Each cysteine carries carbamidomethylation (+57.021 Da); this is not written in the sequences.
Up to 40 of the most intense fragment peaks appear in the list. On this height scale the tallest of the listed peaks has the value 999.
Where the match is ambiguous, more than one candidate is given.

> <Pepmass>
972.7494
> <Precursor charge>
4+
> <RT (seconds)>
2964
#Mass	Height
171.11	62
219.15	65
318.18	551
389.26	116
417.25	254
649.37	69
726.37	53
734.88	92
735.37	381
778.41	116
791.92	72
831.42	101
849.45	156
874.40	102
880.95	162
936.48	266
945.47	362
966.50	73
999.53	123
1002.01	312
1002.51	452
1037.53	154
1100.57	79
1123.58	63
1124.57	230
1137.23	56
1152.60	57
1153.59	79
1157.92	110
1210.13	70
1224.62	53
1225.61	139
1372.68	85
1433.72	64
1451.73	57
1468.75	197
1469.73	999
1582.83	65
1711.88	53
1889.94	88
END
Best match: AVFVPNASYSGPVKPSLSQ[Deamidated]FVELPFTSTSAEFN[Deamidated]VLR
Estimated confidence: 0.40
Next best: AVFVPN[Deamidated]ASYSGPVKPSLSQFVELPFTSTSAEFN[Deamidated]VLR (prob. 0.40)
Measured neutral mass: 3886.968 Da
Peak labels (top candidate): 1469.73 = y13 | 318.18 = b3 | 735.37 = y13(2+) | 936.48 = y8 | 417.25 = b4 | 1124.57 = y10 | 849.45 = y7 | 1037.53 = y9 | 1225.61 = y11 | 389.26 = a4 | 778.41 = y6 | 1157.92 = y32(3+) | 1372.68 = y12 | 1153.59 = b22(2+) | 791.92 = y14(2+) | 1210.13 = b23(2+) | 649.37 = y5 | 1582.83 = y14 | 171.11 = b2 | 1451.73 = y13-H2O | 726.37 = y13-H2O(2+) | 1711.88 = y15

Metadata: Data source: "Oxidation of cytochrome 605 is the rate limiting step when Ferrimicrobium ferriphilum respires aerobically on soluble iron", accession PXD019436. Sample source (organism): Ferrimicrobium acidiphilum DSM 19497. Experimental condition: strain: DSM 19497; material: cells. Proteins were cut into peptides with trypsin. The peptide ions were fragmented by HCD; the mass spectrometer was Orbitrap Fusion.